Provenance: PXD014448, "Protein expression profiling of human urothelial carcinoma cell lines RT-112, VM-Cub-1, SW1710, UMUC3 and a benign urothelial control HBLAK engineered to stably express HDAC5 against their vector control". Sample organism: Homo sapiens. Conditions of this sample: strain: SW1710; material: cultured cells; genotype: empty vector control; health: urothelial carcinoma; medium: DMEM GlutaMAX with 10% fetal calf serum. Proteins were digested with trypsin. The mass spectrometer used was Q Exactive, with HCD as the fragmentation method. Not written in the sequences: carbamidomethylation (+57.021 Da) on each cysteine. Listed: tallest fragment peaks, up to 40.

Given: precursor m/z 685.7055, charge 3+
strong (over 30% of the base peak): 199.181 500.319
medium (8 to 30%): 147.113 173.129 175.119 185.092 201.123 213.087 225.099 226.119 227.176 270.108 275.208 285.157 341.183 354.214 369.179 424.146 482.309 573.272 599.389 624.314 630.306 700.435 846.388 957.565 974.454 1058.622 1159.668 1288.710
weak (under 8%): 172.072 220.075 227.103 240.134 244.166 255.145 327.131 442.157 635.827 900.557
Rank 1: LLN(+0.98)GPGDVETGTSITVPQKK
How sure: fairly high
PTMs: deamidation on N3 | Formula: C89H151N23O32 | Mass error: +2.5 ppm | Bonds covered: 10 of 19 | Protein match: Putative divalent cation/proton antiporter TMEM165 (TMEM165, Q9HC07) | Taxon: Homo sapiens
Annotation: 147.113 [y1] | 275.208 [y2] | 500.319 [y4] | 599.389 [y5] | 700.435 [y6] | 900.557 [y8] | 1058.622 [y10] | 1159.668 [y11] | 1288.710 [y12] | 227.176 [b2] | 482.309 [y4-H2O] | 199.181 [a2] | 173.129 [int SI-CO] | 201.123 [int SI] | 226.119 [int PQ] | 270.108 [int N(+0.98)GP] | 327.131 [int N(+0.98)GPG] | 354.214 [int PQK] | 369.179 [int PGDV]